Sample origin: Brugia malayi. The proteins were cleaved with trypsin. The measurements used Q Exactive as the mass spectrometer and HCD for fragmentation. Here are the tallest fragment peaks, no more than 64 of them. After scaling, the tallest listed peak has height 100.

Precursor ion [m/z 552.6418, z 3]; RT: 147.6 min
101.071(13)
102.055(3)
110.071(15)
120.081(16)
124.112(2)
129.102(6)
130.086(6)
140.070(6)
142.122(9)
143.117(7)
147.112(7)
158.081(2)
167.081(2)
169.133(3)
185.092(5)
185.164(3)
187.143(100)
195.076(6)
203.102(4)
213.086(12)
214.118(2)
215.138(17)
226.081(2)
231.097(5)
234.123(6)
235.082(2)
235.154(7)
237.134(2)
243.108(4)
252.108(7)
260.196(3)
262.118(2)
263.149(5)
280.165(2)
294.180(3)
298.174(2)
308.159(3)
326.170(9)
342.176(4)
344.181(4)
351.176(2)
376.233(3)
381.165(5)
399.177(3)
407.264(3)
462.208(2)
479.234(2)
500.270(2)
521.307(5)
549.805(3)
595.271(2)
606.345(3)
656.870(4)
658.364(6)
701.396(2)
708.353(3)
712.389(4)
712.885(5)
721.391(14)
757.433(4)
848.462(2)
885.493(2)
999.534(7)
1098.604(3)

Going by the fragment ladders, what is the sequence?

Precursor m/z = 552.6418, charge = 3+, neutral mass = 1654.904 Da.

Reading the y ions from the C-terminus, with water plus a proton (19.018) as the start:
y1 147.112: +128.094 = K
y2 260.196: +113.084 = L/I
y3 407.264: +147.068 = F
y4 521.307: +114.043 = N
y5 658.364: +137.057 = H
y6 757.433: +99.069 = V
y7 885.493: +128.060 = Q
y8 999.534: +114.041 = N
y9 1098.604: +99.070 = V
Difference between MH+ and the last y ion: 557.31 = unidentified residues

The b series is read from the N-terminus and starts from a proton (1.007):
b2 215.138: +214.131 = a gap that fits L/I + T (order open)
b3 344.181: +129.043 = E

From b 344.181, y 1098.604 and the neutral mass: 214.13 = a gap that fits L/I + T (order open)

Sequence with mass gaps: [214.131]E[214.13]VNQVHNFLK. L is written for L/I.

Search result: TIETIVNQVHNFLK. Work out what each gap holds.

The gap of 214.131 is TI, calculated 214.132.
The gap of 214.13 is TI, calculated 214.132.
The peptide's calculated mass is 1654.904 Da.

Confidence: confident
Assigned peaks:
* 101.071 = imm Q
* 102.055 = imm E
* 110.071 = imm H
* 120.081 = imm F
* 129.102 = y(1)-H2O
* 130.086 = y(1)-NH3
* 147.112 = y(1)
* 187.143 = a(2)
* 203.102 = internal ET-CO
* 213.086 = internal ET-H2O
* 214.118 = internal VN
* 215.138 = b(2)
* 231.097 = internal ET
* 234.123 = internal NF-CO
* 237.134 = internal VH
* 243.108 = internal NQ
* 252.108 = internal HN
* 260.196 = y(2)
* 262.118 = internal NF
* 326.170 = b(3)-H2O
* 342.176 = internal VNQ
* 344.181 = b(3)
* 351.176 = internal VHN
* 399.177 = internal HNF
* 407.264 = y(3)
* 479.234 = internal NQVH
* 500.270 = y(8)++
* 521.307 = y(4)
* 549.805 = y(9)++
* 606.345 = y(10)++
* 656.870 = y(11)++
* 658.364 = y(5)
* 712.389 = y(12)-H2O++
* 712.885 = y(12)-H2O++ iso1
* 721.391 = y(12)++
* 757.433 = y(6)
* 885.493 = y(7)
* 999.534 = y(8)
* 1098.604 = y(9)